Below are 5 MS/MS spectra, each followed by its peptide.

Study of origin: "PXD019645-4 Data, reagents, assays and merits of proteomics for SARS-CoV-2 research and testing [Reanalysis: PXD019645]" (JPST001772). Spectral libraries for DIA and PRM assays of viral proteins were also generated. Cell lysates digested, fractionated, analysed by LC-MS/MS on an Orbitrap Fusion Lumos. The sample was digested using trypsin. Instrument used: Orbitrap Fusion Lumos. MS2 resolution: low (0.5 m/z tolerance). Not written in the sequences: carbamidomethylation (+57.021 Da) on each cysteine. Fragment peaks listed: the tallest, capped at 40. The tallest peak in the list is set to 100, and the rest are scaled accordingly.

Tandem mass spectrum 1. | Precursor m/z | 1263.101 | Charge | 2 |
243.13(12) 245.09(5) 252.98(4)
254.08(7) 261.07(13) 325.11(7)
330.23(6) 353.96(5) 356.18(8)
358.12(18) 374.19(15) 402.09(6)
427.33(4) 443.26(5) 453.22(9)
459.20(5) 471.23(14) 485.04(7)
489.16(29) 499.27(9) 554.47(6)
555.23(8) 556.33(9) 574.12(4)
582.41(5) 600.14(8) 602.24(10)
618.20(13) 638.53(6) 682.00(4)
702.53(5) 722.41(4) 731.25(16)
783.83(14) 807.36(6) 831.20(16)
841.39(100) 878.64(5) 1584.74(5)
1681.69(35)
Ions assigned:
| m/z | ion |
|---|---|
| 243.13 | b2-H2O |
| 261.07 | b2 |
| 356.18 | b3-H2O |
| 374.19 | b3 |
| 402.09 | y4 |
| 459.20 | y5 |
| 471.23 | b4-H2O |
| 489.16 | b4 |
| 499.27 | y6-NH3 |
| 555.23 | y7-H2O |
| 574.12 | a5 |
| 602.24 | b5 |
| 731.25 | b6 |
| 783.83 | y20-H2O++ |
| 831.20 | y11 |
| 841.39 | y21++ |
| 1584.74 | y20 |
| 1681.69 | y21 |
Putative peptide: MELDLELPPGTGGSPAEGGGSGGGGGLR (confidence 90%)
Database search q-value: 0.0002
Measured neutral mass: 2524.187 Da

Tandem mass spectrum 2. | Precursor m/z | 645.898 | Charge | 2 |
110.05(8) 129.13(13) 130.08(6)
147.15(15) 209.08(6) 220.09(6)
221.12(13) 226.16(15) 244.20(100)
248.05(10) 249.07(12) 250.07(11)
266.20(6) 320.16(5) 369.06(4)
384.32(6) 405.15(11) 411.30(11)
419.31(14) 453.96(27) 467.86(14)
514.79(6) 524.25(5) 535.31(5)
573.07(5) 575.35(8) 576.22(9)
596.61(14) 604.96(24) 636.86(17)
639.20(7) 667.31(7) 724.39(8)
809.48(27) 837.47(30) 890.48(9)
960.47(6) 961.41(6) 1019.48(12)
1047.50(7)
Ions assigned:
| m/z | ion |
|---|---|
| 129.13 | a1 or y1-H2O |
| 147.15 | y1 |
| 226.16 | y2-H2O |
| 244.20 | y2 |
| 384.32 | b3 |
| 419.31 | b8++ |
| 467.86 | b9++ |
| 573.07 | b11++ |
| 636.86 | prec-H2O++ |
| 667.31 | b6 |
| 724.39 | b7 |
| 809.48 | a8 |
| 837.47 | b8 |
| 890.48 | y9-NH3 |
| 1047.50 | b10 |
Putative peptide: RKVPGEGLPLPK (confidence 98%)
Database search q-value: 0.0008
Measured neutral mass: 1289.781 Da

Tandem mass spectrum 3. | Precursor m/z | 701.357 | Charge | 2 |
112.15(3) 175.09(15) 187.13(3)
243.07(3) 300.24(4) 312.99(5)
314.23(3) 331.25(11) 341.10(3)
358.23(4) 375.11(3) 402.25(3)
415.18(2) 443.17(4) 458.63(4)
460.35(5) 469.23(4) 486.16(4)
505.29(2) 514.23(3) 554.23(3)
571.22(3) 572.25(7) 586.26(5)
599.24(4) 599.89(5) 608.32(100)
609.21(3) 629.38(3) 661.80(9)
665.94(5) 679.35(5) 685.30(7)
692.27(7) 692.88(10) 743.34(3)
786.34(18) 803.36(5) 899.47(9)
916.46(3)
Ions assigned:
| m/z | ion |
|---|---|
| 175.09 | y1 |
| 187.13 | b2 |
| 331.25 | y2 |
| 341.10 | b4-NH3 |
| 358.23 | b4 |
| 402.25 | y6++ |
| 443.17 | y3-NH3 |
| 460.35 | y3 |
| 469.23 | b5-NH3 |
| 486.16 | b5 |
| 572.25 | y4-NH3 |
| 599.24 | b6 |
| 608.32 | y10++ |
| 665.94 | y11++ |
| 685.30 | y5-NH3 |
| 786.34 | y6-NH3 |
| 803.36 | y6 |
| 899.47 | y7-NH3 |
| 916.46 | y7 |
Putative peptide: ADGNQLTLEERR (confidence 99%)
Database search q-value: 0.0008
Measured neutral mass: 1400.699 Da

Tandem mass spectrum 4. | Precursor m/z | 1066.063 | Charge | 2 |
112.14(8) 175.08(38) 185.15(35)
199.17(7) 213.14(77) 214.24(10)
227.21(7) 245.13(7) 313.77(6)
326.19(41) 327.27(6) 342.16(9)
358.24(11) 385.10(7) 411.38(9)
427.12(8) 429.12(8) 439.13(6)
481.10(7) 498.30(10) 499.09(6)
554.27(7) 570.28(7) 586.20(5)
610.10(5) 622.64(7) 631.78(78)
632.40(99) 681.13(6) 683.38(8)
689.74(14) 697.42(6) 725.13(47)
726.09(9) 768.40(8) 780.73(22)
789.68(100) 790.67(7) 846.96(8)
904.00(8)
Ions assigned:
| m/z | ion |
|---|---|
| 175.08 | y1 |
| 185.15 | a2 |
| 213.14 | b2 |
| 326.19 | b3 |
| 411.38 | a4 |
| 427.12 | y3-NH3 |
| 439.13 | b4 |
| 498.30 | y4-NH3 |
| 554.27 | b5 |
| 586.20 | y5 |
| 631.78 | y12++ |
| 683.38 | b6 |
| 689.74 | y13++ |
| 697.42 | y6-NH3 |
| 725.13 | y14++ |
| 768.40 | y7-NH3 |
| 789.68 | y15++ |
| 846.96 | y16++ |
Putative peptide: IVILDEADSMTSAAQAALRR (confidence 90%)
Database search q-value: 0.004
Measured neutral mass: 2130.111 Da

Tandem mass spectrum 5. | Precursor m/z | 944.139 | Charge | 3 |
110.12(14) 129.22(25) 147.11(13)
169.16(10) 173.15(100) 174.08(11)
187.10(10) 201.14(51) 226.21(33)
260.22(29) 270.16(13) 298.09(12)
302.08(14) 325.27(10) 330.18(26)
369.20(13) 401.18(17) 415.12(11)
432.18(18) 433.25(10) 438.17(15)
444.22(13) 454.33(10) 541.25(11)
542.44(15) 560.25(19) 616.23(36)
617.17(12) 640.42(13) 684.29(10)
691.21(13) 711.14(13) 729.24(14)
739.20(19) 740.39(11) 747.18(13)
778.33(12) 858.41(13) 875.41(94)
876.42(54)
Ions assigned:
| m/z | ion |
|---|---|
| 147.11 | y1 |
| 173.15 | a2 |
| 201.14 | b2 |
| 260.22 | y2 |
| 302.08 | a3 |
| 330.18 | b3 |
| 401.18 | b4 |
| 432.18 | y4 |
| 438.17 | y8++ |
| 560.25 | y5 |
| 684.29 | b7-H2O |
| 691.21 | y6 |
| 778.33 | y7 |
| 858.41 | y8-NH3 |
| 875.41 | y8 |
| 876.42 | y8 iso1 |
Putative peptide: SIEASVDVSEPKVEADVSLPSMQGDLK (confidence 90%)
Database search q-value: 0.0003
Measured neutral mass: 2829.395 Da